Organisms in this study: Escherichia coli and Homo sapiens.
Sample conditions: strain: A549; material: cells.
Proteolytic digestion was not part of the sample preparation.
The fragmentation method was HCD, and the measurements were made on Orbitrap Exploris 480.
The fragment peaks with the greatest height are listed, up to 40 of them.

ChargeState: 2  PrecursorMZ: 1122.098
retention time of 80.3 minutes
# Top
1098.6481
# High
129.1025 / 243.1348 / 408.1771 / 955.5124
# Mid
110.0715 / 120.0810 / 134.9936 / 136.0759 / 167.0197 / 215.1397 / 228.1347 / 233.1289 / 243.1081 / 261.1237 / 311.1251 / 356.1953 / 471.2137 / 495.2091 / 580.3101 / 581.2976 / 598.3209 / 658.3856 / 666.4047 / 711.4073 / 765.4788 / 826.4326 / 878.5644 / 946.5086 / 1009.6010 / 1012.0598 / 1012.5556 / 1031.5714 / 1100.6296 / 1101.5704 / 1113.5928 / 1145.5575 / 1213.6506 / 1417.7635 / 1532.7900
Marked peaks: 1098.6481 -> y10, 1417.7635 -> y13, 1532.7900 -> y14, 243.1348 -> b2, 598.3209 -> b5, 711.4073 -> b6, 826.4326 -> b7, 1145.5575 -> b10, 955.5124 -> b17 2+, 1012.0598 -> b18 2+, 580.3101 -> b5-H2O, 581.2976 -> b5-NH3, 946.5086 -> b17-H2O 2+, 215.1397 -> a2, 1113.5928 -> prec-NH3 2+, 228.1347 -> int IN, 243.1081 -> int NQ, 356.1953 -> int INQ, 666.4047 -> int PRGNIK, 120.0810 -> imm(F), 1012.5556 -> b18 2+ 13C
Candidate peptides:
* ELINQLDGFDPRGNIKVLMA, probability 0.90
Mods: none | Calculated mass: 2242.1780 Da | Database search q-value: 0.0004 | Organism: Homo sapiens | Neutral mass: 2242.181 Da | Residues the ladder does not order: E1-L2, I3-Q5, G8-D10, P11-V17, M19-A20